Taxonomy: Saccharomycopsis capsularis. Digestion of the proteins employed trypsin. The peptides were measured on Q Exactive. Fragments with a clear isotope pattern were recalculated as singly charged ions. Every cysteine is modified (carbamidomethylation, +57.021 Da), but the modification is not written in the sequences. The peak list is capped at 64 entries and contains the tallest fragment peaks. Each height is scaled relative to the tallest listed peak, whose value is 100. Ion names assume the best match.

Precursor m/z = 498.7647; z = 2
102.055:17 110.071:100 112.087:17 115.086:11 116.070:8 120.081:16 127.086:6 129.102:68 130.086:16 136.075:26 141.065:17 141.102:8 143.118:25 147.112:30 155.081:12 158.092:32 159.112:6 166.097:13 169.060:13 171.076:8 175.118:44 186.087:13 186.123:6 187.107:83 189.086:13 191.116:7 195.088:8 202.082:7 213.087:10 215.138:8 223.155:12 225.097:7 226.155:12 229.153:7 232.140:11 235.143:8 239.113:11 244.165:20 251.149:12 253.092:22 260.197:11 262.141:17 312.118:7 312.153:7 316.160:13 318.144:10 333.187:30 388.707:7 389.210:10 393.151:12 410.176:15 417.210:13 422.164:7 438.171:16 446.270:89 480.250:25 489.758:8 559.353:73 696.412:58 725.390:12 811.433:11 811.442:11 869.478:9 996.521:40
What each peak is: y1 +R 175.12; y2 +G 232.14; y3 +T 333.19; y4 +L 446.27; y5 +L 559.35; y6 +H 696.41; y7 +D 811.44; b2 +AN 186.09; b4 +DH 438.17; y3-17 316.16; b2-17 169.06; a2 158.09; a4 410.18; p-18^2+ 489.76; p 996.52; imm H 110.07; imm R-17 112.09
Plausible peptides:
1. ANDHLLTGR (secure, 99%)
Theoretical neutral mass: 995.5148 Da | Precursor mass error: +0.0 ppm | Explained intensity: 46% | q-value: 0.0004 | Precursor neutral mass: 995.515 Da | Order not fixed by the main ion series: A1-N2